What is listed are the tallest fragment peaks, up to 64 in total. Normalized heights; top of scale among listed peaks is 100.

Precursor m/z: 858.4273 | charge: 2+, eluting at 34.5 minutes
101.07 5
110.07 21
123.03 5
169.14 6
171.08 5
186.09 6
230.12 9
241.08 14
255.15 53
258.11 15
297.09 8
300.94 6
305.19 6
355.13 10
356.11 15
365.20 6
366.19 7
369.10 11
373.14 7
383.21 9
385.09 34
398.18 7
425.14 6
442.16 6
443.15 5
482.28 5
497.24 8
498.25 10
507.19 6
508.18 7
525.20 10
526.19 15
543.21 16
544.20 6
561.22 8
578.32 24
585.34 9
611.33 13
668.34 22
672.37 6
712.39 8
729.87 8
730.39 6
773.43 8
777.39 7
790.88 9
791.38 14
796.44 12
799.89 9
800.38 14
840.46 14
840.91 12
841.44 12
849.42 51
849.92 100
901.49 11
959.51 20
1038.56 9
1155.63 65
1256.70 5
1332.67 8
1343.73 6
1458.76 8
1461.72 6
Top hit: QEDSTPVYKGEVQHV
Match confidence: near certain, 99%
Other candidates: nothing close
Modified residues: none
Molecular formula: C74H114N20O27
Monoisotopic mass: 1714.8162 Da
Share of listed intensity explained: 66%
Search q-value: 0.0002
Protein match: Beta-glucoside-specific PTS transporter subunit IIABC (KIJ07_00775, A0ABS7V0S7)
Location: 614-628
Marked peaks: a1 = 101.07, immonium H = 110.07, a2 = 230.12, b2-NH3 = 241.08, y2 = 255.15, b2 = 258.11, b3-H2O = 355.13, b3-NH3 = 356.11, y3-H2O = 365.20, y3-NH3 = 366.19, b3 = 373.14, y3 = 383.21, b4-H2O = 442.16, b4-NH3 = 443.15, y4 = 482.28, b5-H2O = 543.21, b5 = 561.22, y10^2 = 578.32, y6 = 668.34, y12^2 = 672.37, y13^2 = 729.87, b14-H2O^2 = 790.88, b14-NH3^2 = 791.38, y7 = 796.44, b14^2 = 799.89, b14^2 iso1 = 800.38, parent-H2O^2 = 849.42, parent-NH3^2 = 849.92, y8 = 959.51, y10 = 1155.63, b13 = 1461.72

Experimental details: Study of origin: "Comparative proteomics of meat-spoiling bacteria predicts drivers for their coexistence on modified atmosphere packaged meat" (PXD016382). Recorded for this sample: material: bacterial cells; medium: meat simulation medium; time: exponential growth phase. Proteins were cut into peptides with trypsin. Spectra were acquired by HCD fragmentation; the instrument was Q Exactive HF-X.